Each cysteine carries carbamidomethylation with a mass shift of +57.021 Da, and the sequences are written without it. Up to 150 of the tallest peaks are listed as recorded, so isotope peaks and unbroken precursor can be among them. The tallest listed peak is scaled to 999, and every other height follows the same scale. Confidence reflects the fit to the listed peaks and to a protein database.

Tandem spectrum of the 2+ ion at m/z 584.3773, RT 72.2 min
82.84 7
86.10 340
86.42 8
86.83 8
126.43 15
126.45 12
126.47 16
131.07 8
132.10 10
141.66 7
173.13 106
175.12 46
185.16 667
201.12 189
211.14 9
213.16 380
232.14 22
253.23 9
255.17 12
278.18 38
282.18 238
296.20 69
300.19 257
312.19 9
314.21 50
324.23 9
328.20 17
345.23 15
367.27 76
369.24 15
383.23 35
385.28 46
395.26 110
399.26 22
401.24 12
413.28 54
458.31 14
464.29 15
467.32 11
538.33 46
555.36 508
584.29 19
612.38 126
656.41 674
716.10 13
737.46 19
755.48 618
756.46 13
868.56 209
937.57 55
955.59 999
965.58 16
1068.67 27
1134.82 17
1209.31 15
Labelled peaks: 175.12 y1, 232.14 y2, 345.23 y3, 458.31 y4, 555.36 y5, 278.18 y5²⁺, 656.41 y6, 755.48 y7, 868.56 y8, 955.59 y9, 213.16 b2, 300.19 b3, 413.28 b4, 328.20 y3-NH3, 538.33 y5-NH3, 369.24 y7-H2O²⁺, 282.18 b3-H2O, 395.26 b4-H2O, 185.16 a2, 385.28 a4, 173.13 internal-LS-CO, 201.12 internal-LS, 211.14 internal-PI, 296.20 internal-LSL-H2O, 312.19 internal-TPI, 314.21 internal-LSL, 324.23 internal-PIL, 401.24 internal-SLVT, 86.10 imm. L/I
Peptide call: VLSLVTPILGR
Confidence: 99%
Competing matches: nothing close
Elemental formula: C54H98N14O14
Monoisotopic mass: 1166.7387 Da
Matched intensity: 91%
From protein: Luciferase-like domain-containing protein (SMACR_08553, A0A8S9A1G6)
Location: 292-302
Precursor neutral mass: 1166.740 Da

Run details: The sample originates from Sordaria macrospora. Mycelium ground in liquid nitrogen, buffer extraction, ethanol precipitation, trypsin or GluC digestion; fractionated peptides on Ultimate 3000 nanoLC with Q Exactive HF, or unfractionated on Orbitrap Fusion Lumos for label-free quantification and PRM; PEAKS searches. Sample conditions: strain: R19027 (wild type); genotype: wild type; genome: PRJNA391581; material: mycelium; time: 7 days; medium: BMM liquid medium; method: trypsin digestion, pH 8. Cleaved with trypsin.